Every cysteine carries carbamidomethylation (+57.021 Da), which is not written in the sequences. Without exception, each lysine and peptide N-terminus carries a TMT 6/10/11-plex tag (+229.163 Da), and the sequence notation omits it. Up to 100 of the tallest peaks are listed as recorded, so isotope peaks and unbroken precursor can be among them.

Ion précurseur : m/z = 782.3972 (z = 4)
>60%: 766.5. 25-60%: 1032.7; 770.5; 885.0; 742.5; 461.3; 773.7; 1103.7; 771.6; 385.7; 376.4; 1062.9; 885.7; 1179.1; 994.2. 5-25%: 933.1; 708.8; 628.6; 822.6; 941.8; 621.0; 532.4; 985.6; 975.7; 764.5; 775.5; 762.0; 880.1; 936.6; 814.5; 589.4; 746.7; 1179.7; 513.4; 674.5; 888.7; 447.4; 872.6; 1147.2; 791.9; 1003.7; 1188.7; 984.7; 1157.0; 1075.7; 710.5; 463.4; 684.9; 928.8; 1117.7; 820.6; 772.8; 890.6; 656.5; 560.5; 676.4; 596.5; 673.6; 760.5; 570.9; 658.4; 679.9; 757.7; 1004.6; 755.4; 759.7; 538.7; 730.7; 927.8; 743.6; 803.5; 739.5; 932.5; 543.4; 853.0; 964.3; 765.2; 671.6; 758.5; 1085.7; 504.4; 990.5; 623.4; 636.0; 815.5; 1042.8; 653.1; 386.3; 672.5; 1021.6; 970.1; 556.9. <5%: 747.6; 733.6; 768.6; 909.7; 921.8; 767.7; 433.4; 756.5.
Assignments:
m/z 376.4: y1
m/z 513.4: y2
m/z 673.6: y3
m/z 770.5: y4
m/z 984.7: y6
m/z 1085.7: y7
m/z 822.6: y12^2
m/z 880.1: y13^2
m/z 936.6: y14^2
m/z 994.2: y15^2
m/z 1062.9: y16^2
m/z 656.5: b4
m/z 803.5: b5
m/z 890.6: b6
m/z 1003.7: b7
m/z 570.9: b8^2
m/z 742.5: b11^2
m/z 791.9: b12^2
m/z 820.6: b13^2
m/z 885.0: b14^2
m/z 941.8: b15^2
m/z 1021.6: b16^2
m/z 1179.1: b19^2
m/z 872.6: b6-H2O
m/z 628.6: b9^2 or a4
m/z 1004.6: b7+i
Putative peptide: AELLM[Oxidation]SLHDLDVGEICTVDPCHK, probability 0.99
Molecular formula: C128[13C]8H222N32[15N]2O43S3 | Mass error: -0.1 ppm | From protein: Negative elongation factor B (NELFB, Q8WX92) | Protein positions: 239-261 | Taxon: Homo sapiens | Neutral mass: 3125.560 Da | Residues whose order the peaks leave open: A1-L4, V18-D19

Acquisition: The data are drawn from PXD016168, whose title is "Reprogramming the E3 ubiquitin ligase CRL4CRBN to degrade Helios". Sample source (organism): Homo sapiens. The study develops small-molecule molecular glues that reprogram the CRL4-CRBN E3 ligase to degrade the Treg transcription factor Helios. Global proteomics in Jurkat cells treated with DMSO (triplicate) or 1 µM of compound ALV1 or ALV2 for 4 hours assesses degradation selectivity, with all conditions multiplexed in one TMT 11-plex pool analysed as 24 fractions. The sample: run type: fraction series; strain: Jurkat; material: cells; health: T-cell acute lymphoblastic leukemia cell line; time: 4 hours; tmt channels: vehicle (DMSO) x3, ALV1 1 µM, ALV2 1 µM; fraction: 15. The digestion used trypsin. Instrument and fragmentation method: Orbitrap Fusion Lumos, CID. Low-resolution MS/MS; allow 0.5 m/z on fragment masses.